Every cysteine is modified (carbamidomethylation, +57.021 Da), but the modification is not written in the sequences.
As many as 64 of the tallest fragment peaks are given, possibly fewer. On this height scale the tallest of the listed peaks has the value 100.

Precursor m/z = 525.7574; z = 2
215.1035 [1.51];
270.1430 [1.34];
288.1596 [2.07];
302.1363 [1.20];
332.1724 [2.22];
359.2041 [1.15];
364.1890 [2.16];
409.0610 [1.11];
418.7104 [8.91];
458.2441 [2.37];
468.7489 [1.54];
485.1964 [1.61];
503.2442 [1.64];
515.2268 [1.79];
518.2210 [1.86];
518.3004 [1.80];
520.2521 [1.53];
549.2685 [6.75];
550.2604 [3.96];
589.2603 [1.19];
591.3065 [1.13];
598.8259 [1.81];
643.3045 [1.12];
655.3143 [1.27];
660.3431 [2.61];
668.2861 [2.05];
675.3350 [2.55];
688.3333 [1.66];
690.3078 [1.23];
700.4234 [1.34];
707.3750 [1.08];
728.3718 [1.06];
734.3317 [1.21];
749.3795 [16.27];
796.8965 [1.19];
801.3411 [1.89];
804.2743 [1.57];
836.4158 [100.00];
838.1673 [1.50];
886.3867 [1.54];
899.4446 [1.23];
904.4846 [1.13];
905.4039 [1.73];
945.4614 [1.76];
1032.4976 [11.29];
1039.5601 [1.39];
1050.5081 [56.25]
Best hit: DVSK[Lactyl]WSEK
P(correct): 75%
Neutral mass: 1049.500 Da
What each peak is: {"215.1035": "b2", "302.1363": "b3", "418.7104": "y6(2+)", "549.2685": "y4", "688.3333": "b5", "749.3795": "y5", "836.4158": "y6", "886.3867": "b7-18", "1050.5081": "prec"}

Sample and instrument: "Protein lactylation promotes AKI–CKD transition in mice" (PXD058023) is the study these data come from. Derived from Mus musculus. Enzyme: trypsin. Which instrument? timsTOF Pro. The peak lists were processed by MaxQuant, which moves fragments of known charge to their 1+ m/z.